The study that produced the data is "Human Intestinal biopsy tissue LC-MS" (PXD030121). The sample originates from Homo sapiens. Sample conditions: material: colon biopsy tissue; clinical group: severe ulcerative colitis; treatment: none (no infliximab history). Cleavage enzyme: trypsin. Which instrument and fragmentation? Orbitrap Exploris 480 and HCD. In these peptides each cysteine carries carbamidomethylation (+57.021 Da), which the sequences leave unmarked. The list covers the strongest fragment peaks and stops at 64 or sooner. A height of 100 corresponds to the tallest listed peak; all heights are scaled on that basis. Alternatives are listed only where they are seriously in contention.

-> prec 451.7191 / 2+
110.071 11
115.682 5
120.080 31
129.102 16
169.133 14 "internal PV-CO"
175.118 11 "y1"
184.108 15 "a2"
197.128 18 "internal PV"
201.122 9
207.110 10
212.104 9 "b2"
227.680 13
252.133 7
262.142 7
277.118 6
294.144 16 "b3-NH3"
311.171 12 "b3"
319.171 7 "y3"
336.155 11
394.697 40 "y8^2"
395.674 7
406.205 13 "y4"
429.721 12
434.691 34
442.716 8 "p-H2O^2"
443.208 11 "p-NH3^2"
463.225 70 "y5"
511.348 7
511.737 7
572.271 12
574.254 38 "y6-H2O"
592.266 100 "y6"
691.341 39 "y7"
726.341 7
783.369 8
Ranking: {"NPVEGSSGR": "almost certain, 99%"}
Molecular formula: C35H59N13O15
Explained intensity: 66%
Bond coverage: 7 of 8
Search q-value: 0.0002
Species: Homo sapiens
Neutral mass: 901.424 Da
Cleavage: one end was not made by the enzyme
Order taken from the database: S7-G8